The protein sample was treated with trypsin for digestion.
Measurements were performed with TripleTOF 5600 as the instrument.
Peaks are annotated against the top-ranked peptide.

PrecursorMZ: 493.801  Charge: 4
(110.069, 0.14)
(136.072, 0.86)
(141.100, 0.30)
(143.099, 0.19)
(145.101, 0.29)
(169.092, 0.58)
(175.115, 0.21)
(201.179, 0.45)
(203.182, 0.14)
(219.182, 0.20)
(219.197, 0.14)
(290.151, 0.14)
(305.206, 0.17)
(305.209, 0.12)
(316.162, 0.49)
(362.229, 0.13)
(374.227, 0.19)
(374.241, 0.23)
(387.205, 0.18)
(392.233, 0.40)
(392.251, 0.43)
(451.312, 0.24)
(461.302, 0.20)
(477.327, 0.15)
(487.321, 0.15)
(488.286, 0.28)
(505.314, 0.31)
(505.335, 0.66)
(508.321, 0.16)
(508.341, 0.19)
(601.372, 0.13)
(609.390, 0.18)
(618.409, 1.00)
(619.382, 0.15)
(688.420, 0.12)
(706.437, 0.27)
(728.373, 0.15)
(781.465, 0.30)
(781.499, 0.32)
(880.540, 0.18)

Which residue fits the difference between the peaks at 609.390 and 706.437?
The residue mass of proline (P) is 97.053, which matches the gap of 97.047.

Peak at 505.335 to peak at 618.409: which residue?
The peaks are 113.074 apart, matching leucine or isoleucine (L/I) with residue mass 113.084.

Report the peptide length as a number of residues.
13 residues long.

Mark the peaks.
290.151,internal AFA
305.209,tag ion
316.162,internal PAF
392.251,b1
451.312,y1
477.327,a2
487.321,b2-H2O
505.335,b2
508.341,y2
609.390,y3
618.409,b3
688.420,y4-H2O
706.437,y4
781.465,b4
880.540,b5

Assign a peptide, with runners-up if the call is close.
{"(+304.21)-SILYVPAFAPTGK(+304.21)": "99%"}